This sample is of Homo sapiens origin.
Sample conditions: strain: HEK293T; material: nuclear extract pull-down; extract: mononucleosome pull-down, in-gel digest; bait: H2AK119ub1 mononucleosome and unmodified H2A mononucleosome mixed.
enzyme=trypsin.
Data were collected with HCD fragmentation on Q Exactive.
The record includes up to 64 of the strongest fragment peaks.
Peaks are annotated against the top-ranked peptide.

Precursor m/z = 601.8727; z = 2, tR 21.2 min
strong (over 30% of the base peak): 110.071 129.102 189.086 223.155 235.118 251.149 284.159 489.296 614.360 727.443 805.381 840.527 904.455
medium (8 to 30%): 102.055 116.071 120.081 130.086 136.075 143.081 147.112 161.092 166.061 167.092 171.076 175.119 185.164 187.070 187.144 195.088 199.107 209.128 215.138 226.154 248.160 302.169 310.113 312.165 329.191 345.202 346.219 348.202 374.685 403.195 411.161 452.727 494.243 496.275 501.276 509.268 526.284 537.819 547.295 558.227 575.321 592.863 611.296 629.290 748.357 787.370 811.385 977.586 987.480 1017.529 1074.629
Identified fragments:
y1 +R 175.119
y3 +PG 329.191
y5 +AT 501.276
y6 +I 614.360
y7 +I 727.443
y8 +I 840.527
y9 +H 977.586
y9^2+ 489.296
y10 +P 1074.629
y10^2+ 537.819
b2 +KP 226.154
y3-NH3 312.165
b2-NH3 209.128
b3-H2O 345.202
precursor-H2O^2+ 592.863
int PHI 348.202
immonium H 110.071
Candidate peptides:
* KPHIIIATPGR (prob. 0.99)
PTMs: none; Mass error: +1.1 ppm; Matched intensity: 33%; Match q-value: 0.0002; Order not shown by the fragments: A7-T8, P9-G10